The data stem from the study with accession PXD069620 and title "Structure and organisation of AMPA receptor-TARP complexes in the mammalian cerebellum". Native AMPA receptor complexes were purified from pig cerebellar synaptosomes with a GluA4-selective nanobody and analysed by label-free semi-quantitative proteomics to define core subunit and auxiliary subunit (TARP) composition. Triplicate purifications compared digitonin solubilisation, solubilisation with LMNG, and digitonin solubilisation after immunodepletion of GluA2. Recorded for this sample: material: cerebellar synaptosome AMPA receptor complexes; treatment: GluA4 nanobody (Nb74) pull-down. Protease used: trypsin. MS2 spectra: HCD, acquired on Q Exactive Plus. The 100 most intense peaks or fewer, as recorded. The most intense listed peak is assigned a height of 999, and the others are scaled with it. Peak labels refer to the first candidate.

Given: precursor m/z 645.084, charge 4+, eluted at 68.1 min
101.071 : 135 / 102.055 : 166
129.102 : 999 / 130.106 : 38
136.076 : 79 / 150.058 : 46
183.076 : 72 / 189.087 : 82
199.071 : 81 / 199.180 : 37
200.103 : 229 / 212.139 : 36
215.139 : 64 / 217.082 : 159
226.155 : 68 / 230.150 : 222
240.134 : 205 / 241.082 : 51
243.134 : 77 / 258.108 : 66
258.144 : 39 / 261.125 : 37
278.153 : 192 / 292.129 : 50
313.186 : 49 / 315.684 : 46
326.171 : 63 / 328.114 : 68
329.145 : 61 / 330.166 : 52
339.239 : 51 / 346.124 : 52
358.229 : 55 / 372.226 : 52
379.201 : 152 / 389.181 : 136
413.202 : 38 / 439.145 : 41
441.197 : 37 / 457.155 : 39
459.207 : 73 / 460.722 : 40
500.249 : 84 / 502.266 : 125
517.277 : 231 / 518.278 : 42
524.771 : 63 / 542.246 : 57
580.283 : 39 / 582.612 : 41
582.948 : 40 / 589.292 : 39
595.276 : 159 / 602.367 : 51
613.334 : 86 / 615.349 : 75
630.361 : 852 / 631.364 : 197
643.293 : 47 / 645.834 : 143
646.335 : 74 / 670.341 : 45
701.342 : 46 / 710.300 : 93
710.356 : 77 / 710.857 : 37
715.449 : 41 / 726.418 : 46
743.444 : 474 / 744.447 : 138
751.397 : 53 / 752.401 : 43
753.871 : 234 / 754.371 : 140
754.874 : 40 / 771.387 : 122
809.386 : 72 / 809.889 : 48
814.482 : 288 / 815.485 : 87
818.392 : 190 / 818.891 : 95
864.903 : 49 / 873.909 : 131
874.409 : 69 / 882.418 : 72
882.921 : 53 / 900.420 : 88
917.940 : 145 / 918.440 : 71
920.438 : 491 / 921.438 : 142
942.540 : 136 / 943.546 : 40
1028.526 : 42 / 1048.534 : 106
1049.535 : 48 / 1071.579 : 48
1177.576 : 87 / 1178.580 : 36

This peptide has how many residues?
It has 22 residues.

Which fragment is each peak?
101.071 -> Imm-Q | 102.055 -> Imm-E | 136.076 -> Imm-Y | 150.058 -> y1 | 189.087 -> int(ES-CO) | 199.071 -> int(ES-H2O) | 200.103 -> int(AQ) | 212.139 -> int(TK-H2O) | 215.139 -> int(EI-CO) | 217.082 -> int(ES) | 226.155 -> b2 | 230.150 -> int(TK) | 240.134 -> int(EK-H2O) | 243.134 -> int(EI) | 258.108 -> int(QE) | 258.144 -> int(EK) | 261.125 -> y2-NH3 | 278.153 -> y2 | 292.129 -> int(YQ) | 313.186 -> int(IAQ) | 315.684 -> b5^2 | 326.171 -> int(PID) | 328.114 -> int(ESE-H2O) | 329.145 -> int(AQE) | 330.166 -> int(SEI) | 339.239 -> int(KPI) | 346.124 -> int(ESE) | 372.226 -> b6^2 | 379.201 -> y3 | 389.181 -> int(PYQ) | 413.202 -> int(PIDS) | 459.207 -> int(ESEI) | 460.722 -> y8^2 | 500.249 -> b4-NH3 | 502.266 -> int(PYQL) | 517.277 -> b4 | 518.278 -> b4 13C | 524.771 -> y9^2 | 542.246 -> int(PIDSE) | 580.283 -> y10-H2O^2 | 589.292 -> y10^2 | 595.276 -> y5 | 602.367 -> a5 | 613.334 -> b5-NH3 | 615.349 -> int(PYQLI) | 630.361 -> b5 | 631.364 -> b5 13C | 643.293 -> int(PIDSET) | 710.300 -> y6 | 710.356 -> y12^2 | 710.857 -> y12^2 13C | 715.449 -> a6 | 726.418 -> b6-NH3 | 743.444 -> b6 | 744.447 -> b6 13C | 753.871 -> y13^2 | 754.371 -> y13^2 13C | 754.874 -> y13^2 13C2 | 809.386 -> y14-H2O^2 | 809.889 -> y14-H2O^2 13C | 814.482 -> b7 | 815.485 -> b7 13C | 818.392 -> y14^2 | 818.891 -> y14^2 13C | 873.909 -> y15-NH3^2 | 874.409 -> y15-NH3^2 13C | 882.418 -> y15^2 | 882.921 -> y15^2 13C | 917.940 -> y16^2 | 918.440 -> y16^2 13C | 920.438 -> y8 | 921.438 -> y8 13C | 942.540 -> b8 | 943.546 -> b8 13C | 1048.534 -> y9 | 1049.535 -> y9 13C | 1071.579 -> b9 | 1177.576 -> y10 | 1178.580 -> y10 13C

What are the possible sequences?
* KPYQLIAQESEIEKPIDSETKM [99%]

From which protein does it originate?
Amino acid transporter (H6TB56), residues 521 to 542 (other genes whose proteins hold it: 2).